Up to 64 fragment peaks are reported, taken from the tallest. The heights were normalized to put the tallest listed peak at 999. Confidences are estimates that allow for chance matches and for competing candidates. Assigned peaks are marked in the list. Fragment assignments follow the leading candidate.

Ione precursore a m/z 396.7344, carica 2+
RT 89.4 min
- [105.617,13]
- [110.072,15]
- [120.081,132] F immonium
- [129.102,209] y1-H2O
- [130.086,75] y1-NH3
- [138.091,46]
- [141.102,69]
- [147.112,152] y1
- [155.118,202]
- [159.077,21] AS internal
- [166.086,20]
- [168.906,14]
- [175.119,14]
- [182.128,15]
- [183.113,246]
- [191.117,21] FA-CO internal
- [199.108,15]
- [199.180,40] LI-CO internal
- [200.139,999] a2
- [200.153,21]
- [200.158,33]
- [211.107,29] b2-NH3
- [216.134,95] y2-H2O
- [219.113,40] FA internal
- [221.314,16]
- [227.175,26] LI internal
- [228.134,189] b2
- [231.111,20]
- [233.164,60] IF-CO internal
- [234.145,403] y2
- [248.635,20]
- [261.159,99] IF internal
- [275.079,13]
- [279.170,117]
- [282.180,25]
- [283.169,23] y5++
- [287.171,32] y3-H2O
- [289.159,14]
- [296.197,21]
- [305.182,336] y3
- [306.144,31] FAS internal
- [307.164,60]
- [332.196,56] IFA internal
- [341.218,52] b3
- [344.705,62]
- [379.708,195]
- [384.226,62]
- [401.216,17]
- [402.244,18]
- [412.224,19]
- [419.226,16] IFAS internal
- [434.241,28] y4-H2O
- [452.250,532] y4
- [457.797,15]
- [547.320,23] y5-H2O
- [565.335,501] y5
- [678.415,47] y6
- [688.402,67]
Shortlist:
- NLIFASK 99%
Mods: none; Molecular formula: C37H61N9O10; Theoretical neutral mass: 791.4541 Da; Precursor error: +0.1 ppm; Matched intensity: 74%; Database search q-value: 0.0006; Residues the ladder does not order: none

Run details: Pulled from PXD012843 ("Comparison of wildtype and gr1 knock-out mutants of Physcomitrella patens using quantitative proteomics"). Material from Physcomitrium patens was analysed. Experimental condition: material: protonema; treatment: low light; mixed genotypes: wild type background (plastid roGFP2 sensor line) and gr1 knockout. Proteolytic enzyme: trypsin. These are HCD spectra acquired on Q Exactive.